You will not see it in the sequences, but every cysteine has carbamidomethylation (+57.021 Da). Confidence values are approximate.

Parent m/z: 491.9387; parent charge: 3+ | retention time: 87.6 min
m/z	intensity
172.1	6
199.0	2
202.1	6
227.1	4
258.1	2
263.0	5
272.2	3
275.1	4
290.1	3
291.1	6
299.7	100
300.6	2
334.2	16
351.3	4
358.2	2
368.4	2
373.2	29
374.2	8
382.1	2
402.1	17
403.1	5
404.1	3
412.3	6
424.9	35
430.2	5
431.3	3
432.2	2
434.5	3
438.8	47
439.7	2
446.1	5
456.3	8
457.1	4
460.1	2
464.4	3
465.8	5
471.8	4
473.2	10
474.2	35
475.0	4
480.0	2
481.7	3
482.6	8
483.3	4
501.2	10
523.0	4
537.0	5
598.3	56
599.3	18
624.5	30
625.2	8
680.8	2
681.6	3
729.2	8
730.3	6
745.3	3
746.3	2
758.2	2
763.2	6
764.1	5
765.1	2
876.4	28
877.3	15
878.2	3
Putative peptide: ILMHYAFPVNLR (prob. 99%)
Mods: none | Molecular formula: C70H108N18O15S | Calculated mass: 1472.7962 Da | Intensity explained: 57% | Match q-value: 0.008 | Observed mass: 1472.794 Da | Residues the ladder does not order: H4-A6, N10-R12
Ions assigned: y5^2 (299.7), y5 (598.3), b7^2 (438.8), y10^2 (624.5), y6^2 (373.2), b7 (876.4), y5 13C (599.3), y3 (402.1), b7 13C (877.3), y4 (501.2), b6 (729.2), y3 13C (403.1), b2 (227.1), y6 (745.3), b3 (358.2)

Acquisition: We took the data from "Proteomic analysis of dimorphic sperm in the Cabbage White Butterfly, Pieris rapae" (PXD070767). In terms of species, the sample is from Pieris rapae rapae. Sample details: health: wild-caught adult male. Cleavage enzyme: trypsin. Fragmentation was carried out by CID, with Orbitrap Fusion Lumos as the instrument. Fragment tolerance: 0.5 m/z.